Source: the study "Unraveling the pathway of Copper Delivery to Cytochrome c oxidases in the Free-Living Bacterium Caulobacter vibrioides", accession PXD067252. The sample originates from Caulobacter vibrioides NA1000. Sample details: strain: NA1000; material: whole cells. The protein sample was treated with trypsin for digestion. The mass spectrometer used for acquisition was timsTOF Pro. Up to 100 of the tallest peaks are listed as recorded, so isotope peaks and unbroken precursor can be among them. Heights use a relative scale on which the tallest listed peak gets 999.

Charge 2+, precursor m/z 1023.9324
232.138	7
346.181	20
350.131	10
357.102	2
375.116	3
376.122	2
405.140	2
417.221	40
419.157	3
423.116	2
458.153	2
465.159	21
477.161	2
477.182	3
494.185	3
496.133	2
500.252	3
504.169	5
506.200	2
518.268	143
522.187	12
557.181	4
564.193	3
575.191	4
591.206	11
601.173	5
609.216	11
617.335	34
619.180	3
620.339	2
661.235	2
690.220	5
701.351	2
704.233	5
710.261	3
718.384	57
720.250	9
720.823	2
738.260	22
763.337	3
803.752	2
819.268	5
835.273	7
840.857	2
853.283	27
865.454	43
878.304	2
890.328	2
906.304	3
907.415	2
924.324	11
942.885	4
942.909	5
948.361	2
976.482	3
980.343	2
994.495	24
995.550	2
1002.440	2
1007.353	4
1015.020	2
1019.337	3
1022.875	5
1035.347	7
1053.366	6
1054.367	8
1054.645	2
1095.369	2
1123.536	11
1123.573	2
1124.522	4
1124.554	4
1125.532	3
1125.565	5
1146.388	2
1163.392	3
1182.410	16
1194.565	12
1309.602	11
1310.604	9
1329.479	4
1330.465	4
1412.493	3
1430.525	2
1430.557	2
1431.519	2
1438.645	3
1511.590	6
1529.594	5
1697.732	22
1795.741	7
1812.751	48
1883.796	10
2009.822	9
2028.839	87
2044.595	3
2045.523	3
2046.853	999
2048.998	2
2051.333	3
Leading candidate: YADN(deam)GSEDAEEFTVTANGR
Confidence in the match: near certain, 98%
Chemical formula: C84H123N23O37 | Error: +2.6 ppm | Bonds covered: 17 of 18 | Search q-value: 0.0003 | From protein: Beta-barrel porin type 2 (CCNA_00162, A0A0H3C3X1) | Protein positions: 113-131 | Neutral mass: 2045.850 Da | Residues whose order the peaks leave open: G18-R19
Ions assigned:
y2	232.14
y3	346.18
b3	350.13
internal-DN(deam)GS	375.12
y4	417.22
b4	465.16
a5	494.19
y5-H2O	500.25
b5-H2O	504.17
y5	518.27
b5	522.19
b6-H2O	591.21
b6	609.22
y6	617.34
y7-NH3	701.35
a7	710.26
y7	718.38
b7-H2O	720.25
b7	738.26
y14²⁺	763.34
b8-H2O	835.27
y16-NH3²⁺	840.86
b8	853.28
y8	865.45
b9-H2O	906.30
b9	924.32
y9-H2O	976.48
y9	994.50
b10-H2O	1035.35
b10	1053.37
b10 iso1	1054.37
y10	1123.54
b11	1182.41
y11	1194.57
y12	1309.60
y12 iso1	1310.60
b12	1329.48
b13-H2O	1412.49
b13	1430.53
b13 iso1	1431.52
y13	1438.65
b14-H2O	1511.59
b14	1529.59
y16	1697.73
y17-NH3	1795.74
y17	1812.75
y18	1883.80
parent	2046.85